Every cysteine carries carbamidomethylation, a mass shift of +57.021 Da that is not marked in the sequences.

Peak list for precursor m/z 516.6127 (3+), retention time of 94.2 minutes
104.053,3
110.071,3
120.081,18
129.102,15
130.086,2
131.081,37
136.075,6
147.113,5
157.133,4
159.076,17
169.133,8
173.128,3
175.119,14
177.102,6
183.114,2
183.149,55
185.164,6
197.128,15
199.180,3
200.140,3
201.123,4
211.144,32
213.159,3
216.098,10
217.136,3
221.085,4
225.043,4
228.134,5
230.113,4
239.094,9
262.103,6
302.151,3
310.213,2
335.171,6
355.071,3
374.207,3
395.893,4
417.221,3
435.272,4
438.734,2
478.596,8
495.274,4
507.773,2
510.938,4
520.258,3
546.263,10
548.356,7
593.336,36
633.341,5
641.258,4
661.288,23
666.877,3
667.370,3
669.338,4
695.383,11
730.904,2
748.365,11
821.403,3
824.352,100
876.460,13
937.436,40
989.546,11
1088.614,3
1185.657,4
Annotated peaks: 175.119 = y1 +R; 520.258 = y4 +MVD; 633.341 = y5 +L; 748.365 = y6 +D; 876.460 = y7 +K; 438.734 = y7 2+; 989.546 = y8 +I; 495.274 = y8 2+; 1088.614 = y9 +V; 1185.657 = y10 +P; 593.336 = y10 2+; 666.877 = y11 2+ +F; 695.383 = y12 2+ +G; 730.904 = y13 2+ +A; 159.076 = b2 +SA; 216.098 = b3 +G; 131.081 = a2; 510.938 = precursor-NH3 3+; 302.151 = int. GFP; 310.213 = int. PVI; 104.053 = immonium M; 120.081 = immonium F
Peptide matches: {"SAGFPVIKDLMVDR": "very high"}
Modified residues: none
Error: -1.0 ppm
Explained intensity: 33%
Bonds covered: 11 of 13
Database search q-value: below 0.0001
Neutral mass: 1546.816 Da
Order not shown by the fragments: M11-D13

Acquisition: The proteins were cleaved with trypsin. Spectra were recorded on Orbitrap Exploris 480 using HCD fragmentation.